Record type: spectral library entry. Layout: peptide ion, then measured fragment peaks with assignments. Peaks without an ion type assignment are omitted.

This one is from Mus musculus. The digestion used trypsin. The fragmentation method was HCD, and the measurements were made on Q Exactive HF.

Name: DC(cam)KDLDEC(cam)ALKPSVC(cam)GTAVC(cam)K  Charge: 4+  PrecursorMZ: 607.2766
147.113, 330 = y1
242.186, 159 = internal LK
276.065, 270 = b2
284.159, 146 = internal PSV
307.143, 999 = y2
345.159, 156 = internal C(cam)AL
398.178, 220 = y7++
406.212, 413 = y3
412.253, 168 = internal KPSV
477.249, 515 = y4
519.184, 270 = b4
539.754, 213 = y10++
578.294, 258 = y5
603.800, 224 = y11++
617.307, 166 = y6-H2O
632.274, 347 = b5
635.319, 869 = y6
695.861, 192 = y13++
747.299, 500 = b6
766.847, 170 = b13++
775.879, 220 = y14++
777.342, 166 = y7-H2O
795.349, 523 = y7
876.340, 273 = b7
1078.502, 832 = y10
1220.499, 264 = b10
P(correct): 99%